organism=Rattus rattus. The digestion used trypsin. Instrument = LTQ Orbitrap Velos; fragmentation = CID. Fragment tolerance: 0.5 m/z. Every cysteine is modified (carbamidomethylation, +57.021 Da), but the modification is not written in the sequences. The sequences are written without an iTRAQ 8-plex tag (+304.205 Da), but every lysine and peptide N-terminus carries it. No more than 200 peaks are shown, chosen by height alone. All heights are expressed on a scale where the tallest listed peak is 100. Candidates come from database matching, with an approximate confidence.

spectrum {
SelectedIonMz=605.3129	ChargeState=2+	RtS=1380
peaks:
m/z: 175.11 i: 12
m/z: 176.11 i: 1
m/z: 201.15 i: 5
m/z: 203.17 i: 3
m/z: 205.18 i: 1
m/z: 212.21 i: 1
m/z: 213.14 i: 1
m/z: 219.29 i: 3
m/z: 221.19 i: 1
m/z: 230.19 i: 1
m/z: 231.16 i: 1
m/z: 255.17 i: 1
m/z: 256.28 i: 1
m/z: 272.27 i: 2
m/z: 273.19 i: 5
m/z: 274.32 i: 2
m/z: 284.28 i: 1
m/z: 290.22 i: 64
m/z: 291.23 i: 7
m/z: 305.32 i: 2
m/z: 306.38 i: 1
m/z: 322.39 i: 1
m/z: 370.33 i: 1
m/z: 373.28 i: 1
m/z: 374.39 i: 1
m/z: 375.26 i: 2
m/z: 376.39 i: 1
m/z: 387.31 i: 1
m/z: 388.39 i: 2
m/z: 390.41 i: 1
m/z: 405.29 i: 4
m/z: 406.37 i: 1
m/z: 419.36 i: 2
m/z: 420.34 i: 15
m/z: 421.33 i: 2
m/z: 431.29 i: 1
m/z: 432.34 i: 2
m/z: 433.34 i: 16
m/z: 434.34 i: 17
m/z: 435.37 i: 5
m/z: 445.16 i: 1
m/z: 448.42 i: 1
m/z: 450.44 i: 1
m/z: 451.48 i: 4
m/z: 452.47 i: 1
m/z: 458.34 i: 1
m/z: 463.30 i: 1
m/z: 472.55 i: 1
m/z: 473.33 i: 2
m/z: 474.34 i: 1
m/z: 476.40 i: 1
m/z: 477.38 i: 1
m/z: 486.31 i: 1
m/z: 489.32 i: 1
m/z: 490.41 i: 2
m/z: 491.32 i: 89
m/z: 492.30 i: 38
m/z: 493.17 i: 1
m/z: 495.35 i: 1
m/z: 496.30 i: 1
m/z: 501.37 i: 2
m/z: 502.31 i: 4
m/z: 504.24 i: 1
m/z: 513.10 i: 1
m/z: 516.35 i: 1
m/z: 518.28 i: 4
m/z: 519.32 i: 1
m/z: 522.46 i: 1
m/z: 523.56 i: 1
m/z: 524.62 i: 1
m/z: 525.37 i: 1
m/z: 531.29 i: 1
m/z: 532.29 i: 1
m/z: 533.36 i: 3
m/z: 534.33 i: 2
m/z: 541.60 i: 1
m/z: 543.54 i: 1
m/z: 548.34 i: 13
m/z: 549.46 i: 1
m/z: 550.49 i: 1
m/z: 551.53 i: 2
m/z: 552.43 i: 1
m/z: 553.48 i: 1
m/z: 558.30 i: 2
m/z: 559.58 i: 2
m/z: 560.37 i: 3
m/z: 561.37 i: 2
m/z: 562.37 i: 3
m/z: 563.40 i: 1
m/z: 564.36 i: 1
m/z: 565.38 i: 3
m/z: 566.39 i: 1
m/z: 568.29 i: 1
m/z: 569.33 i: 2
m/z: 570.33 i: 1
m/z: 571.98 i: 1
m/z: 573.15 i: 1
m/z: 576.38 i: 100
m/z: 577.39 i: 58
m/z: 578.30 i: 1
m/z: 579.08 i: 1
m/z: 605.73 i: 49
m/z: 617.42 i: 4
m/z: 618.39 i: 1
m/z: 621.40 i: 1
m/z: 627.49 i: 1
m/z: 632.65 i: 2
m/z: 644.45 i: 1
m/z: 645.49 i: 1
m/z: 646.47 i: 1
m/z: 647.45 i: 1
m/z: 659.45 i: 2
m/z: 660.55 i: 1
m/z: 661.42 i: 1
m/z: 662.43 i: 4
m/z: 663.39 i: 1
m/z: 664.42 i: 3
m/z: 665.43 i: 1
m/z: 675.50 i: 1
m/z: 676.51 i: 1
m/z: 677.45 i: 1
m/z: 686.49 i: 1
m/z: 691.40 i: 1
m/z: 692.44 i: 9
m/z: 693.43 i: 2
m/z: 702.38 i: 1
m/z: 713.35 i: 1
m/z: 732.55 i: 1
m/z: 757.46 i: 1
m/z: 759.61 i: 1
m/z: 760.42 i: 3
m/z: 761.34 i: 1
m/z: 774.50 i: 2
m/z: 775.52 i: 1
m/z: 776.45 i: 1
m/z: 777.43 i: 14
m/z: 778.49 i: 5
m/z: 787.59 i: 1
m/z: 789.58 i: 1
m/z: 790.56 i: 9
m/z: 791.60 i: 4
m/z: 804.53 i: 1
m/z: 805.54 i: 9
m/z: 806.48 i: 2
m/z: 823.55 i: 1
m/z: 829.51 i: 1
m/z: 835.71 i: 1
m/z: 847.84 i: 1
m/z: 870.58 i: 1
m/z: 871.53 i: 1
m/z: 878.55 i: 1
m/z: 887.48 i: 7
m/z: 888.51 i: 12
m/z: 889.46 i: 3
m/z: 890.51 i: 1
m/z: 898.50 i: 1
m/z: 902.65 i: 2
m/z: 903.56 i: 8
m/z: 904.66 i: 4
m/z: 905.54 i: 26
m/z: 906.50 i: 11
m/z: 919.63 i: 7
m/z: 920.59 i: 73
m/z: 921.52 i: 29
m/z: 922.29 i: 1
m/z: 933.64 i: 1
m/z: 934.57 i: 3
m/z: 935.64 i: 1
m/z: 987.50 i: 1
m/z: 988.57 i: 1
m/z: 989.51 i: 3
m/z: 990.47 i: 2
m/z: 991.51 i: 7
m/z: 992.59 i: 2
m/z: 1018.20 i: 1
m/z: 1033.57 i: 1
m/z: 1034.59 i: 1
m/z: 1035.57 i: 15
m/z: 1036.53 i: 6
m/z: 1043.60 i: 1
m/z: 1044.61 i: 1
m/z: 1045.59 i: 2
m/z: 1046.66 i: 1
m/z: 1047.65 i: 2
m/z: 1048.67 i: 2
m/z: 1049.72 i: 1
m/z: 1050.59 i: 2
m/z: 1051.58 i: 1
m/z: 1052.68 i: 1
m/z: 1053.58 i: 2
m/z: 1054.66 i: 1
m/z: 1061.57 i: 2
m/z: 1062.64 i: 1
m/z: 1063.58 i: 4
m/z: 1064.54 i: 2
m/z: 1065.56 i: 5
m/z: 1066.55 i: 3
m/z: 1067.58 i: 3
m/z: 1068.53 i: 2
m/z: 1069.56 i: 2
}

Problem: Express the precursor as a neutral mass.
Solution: Result 1208.611 Da; calc: (m/z − 1.00728) × 2.

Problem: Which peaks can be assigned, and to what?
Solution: 175.11 y1 +R, 290.22 y2 +D, 518.28 y4 +ID, 617.42 y5 +V, 777.43 y6 +C, 433.34 b1 +Q, 692.44 b3 +CV, 805.54 b4 +I, 920.59 b5 +D, 1035.57 b6 +D, 273.19 y2-NH3, 760.42 y6-NH3, 576.38 b2-NH3, 903.56 b5-NH3, 565.38 a2, 664.42 a3, 519.32 y4 isotope, 618.39 y5 isotope, 693.43 b3 isotope, 761.34 y6-NH3 isotope, 778.49 y6 isotope, 806.48 b4 isotope, 904.66 b5-NH3 isotope, 921.52 b5 isotope, 1036.53 b6 isotope

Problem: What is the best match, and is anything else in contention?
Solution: QCVIDDR - 0.98